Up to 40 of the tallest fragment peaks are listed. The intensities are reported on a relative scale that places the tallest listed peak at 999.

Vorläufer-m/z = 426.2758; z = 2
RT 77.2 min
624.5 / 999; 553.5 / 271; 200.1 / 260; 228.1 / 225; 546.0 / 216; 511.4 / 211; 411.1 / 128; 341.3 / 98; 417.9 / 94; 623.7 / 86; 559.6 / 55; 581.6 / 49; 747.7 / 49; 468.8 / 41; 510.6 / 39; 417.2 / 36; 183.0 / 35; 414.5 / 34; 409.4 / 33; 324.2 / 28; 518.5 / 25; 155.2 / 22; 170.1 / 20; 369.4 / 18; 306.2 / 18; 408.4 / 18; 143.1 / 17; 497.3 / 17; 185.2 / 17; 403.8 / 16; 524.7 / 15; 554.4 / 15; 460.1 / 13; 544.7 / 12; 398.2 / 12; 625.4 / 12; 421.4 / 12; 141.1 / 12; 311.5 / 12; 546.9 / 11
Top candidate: NILGLSVK[+8.0142]
Estimated probability: 0.99
Modifications: a heavy SILAC label on K8
Chemical formula: C32[13C]6H70N8[15N]2O11
Monoisotopic mass: 850.5368 Da
Observed mass: 850.537 Da
Residues the ladder does not order: N1-I2, G4-V7
Peak assignments:
155.2 y1
511.4 y5
624.5 y6
228.1 b2
200.1 a2
341.3 y3 or b3
625.4 y6+i

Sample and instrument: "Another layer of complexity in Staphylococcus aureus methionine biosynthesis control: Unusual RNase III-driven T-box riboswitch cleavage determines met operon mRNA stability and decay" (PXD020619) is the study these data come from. The sample was obtained from Staphylococcus aureus subsp. aureus str. Newman. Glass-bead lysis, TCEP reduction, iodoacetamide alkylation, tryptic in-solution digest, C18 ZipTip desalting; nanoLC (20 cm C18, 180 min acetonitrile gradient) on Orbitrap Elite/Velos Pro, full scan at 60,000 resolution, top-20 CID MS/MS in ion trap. Digestion of the proteins employed trypsin. Fragmentation: CID. The fragment scans are low resolution (about ±0.5 m/z).